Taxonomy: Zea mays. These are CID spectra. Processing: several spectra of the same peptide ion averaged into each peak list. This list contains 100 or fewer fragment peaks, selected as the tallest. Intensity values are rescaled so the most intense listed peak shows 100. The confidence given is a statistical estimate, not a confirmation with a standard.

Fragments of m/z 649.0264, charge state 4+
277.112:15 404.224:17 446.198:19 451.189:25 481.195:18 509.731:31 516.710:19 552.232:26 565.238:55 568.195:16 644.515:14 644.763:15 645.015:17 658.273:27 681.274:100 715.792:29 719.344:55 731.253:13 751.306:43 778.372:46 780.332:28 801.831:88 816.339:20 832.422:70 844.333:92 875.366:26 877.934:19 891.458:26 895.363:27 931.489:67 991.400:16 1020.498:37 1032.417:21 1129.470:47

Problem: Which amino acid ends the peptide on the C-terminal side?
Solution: Phenylalanine, F.

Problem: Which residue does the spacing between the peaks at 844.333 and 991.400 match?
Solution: Delta = 147.067; match: phenylalanine (F) (residue mass 147.068).

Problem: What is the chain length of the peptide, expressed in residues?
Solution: Residues: 21.

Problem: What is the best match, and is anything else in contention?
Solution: LDHDAEYFTADWPHDNRPC(+57.02)SF
Est. probability: 0.99
Other candidates: none found

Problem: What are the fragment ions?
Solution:
681.274,b6+
844.333,b7+
801.831,y13++
565.238,y9++
1129.470,y9+
751.306,y12++
715.792,y11++
780.332,y6+
895.363,y7+
658.273,y10++
552.232,b5+
875.366,y14++
1032.417,y8+
816.339,a7+
516.710,y8++
481.195,b4+
645.015,p-NH3++++ 13C
991.400,b8+
644.763,p-NH3++++
644.515,p-H2O++++

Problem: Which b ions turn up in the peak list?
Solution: b4, b5, b6, b7 and b8.

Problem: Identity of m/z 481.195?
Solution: The ion b4+ accounts for m/z 481.195: the first 4 residues (LDHD), charge 1+.

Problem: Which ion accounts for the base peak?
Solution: m/z 681.274 represents b6+, namely the first 6 residues (LDHDAE), charge 1+.

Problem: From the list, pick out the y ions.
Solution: y6, y7, y8, y9, y10, y11, y12, y13 and y14.